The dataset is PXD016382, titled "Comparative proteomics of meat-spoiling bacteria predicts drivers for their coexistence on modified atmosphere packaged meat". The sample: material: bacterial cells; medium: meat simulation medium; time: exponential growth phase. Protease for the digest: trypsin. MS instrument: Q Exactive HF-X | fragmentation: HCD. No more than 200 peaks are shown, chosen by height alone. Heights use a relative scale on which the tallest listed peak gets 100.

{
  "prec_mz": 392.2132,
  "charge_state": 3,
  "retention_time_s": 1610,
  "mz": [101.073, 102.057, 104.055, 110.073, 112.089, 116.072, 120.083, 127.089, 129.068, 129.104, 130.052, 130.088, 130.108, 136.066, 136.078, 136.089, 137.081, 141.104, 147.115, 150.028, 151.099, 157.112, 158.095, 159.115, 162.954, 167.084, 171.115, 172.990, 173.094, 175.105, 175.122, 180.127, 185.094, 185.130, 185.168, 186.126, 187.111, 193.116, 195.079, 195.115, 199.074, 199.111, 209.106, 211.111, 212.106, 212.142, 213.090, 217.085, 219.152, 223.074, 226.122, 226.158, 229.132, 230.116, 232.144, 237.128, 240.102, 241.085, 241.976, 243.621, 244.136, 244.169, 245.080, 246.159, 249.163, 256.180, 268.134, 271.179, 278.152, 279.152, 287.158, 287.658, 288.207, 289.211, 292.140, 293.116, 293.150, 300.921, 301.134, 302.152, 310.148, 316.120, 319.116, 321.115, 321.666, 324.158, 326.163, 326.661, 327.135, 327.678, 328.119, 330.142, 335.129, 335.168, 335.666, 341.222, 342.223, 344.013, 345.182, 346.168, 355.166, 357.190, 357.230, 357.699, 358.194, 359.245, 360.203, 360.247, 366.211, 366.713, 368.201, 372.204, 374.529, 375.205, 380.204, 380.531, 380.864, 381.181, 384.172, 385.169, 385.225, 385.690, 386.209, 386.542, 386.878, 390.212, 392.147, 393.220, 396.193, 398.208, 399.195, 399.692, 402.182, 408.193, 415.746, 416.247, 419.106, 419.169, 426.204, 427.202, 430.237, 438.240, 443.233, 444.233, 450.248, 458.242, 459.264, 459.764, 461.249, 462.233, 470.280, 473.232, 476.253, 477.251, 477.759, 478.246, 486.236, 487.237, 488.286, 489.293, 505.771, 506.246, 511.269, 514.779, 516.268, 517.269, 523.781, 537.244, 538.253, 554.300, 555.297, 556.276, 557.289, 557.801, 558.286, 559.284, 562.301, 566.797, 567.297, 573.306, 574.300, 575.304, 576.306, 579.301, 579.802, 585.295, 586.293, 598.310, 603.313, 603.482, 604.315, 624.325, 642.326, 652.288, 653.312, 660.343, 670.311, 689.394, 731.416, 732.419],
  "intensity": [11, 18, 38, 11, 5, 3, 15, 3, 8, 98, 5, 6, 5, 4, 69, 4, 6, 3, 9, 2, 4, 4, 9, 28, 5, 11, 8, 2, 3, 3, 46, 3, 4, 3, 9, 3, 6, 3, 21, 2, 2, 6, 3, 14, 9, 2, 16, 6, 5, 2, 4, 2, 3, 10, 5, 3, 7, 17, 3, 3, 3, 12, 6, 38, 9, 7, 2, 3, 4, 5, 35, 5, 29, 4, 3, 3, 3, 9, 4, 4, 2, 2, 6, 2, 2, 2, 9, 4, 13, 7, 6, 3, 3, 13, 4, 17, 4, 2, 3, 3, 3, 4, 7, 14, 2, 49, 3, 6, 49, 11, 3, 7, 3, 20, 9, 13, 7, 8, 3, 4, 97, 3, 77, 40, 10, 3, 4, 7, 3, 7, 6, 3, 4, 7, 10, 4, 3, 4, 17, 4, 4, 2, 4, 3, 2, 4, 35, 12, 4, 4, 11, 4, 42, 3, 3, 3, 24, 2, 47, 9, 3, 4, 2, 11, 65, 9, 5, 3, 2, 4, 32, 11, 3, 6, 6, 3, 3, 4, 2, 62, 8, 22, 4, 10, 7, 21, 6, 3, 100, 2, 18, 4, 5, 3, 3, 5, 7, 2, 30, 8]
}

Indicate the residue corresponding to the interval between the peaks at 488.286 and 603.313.
The gap comes to 115.027. The residue that fits is aspartate (D), residue mass 115.027.

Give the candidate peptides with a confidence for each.
1. QESVKDEAIR (confidence 0.99)

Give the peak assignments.
175.12 is y1 | 288.21 is y2 | 359.25 is y3 | 180.13 is y3^2 | 488.29 is y4 | 603.31 is y5 | 731.42 is y6 | 366.21 is y6^2 | 415.75 is y7^2 | 459.26 is y8^2 | 523.78 is y9^2 | 157.11 is y1-H2O | 158.10 is y1-NH3 | 271.18 is y2-NH3 | 470.28 is y4-H2O | 357.70 is y6-NH3^2 | 514.78 is y9-H2O^2 | 240.10 is b2-H2O | 241.09 is b2-NH3 | 327.14 is b3-H2O | 328.12 is b3-NH3 | 426.20 is b4-H2O | 554.30 is b5-H2O | 670.31 is b6-NH3 | 335.17 is b6-H2O^2 | 101.07 is a1 | 230.12 is a2 | 386.21 is precursor-H2O^3 | 316.12 is internal DEA | 430.24 is internal SVKD | 102.06 is imm(E) | 112.09 is imm(R-NH3) | 289.21 is y2 iso1 | 335.67 is b6-H2O^2 iso1 | 360.25 is y3 iso1 | 366.71 is y6^2 iso1 | 386.54 is precursor-H2O^3 iso1 | 386.88 is precursor-H2O^3 iso2 | 416.25 is y7^2 iso1 | 459.76 is y8^2 iso1 | 489.29 is y4 iso1 | 604.32 is y5 iso1 | 732.42 is y6 iso1

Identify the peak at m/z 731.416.
The annotation at m/z 731.416 is y6, which stands for the last 6 residues (KDEAIR), charge 1+.

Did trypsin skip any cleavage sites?
Count: 1. Location: after K5.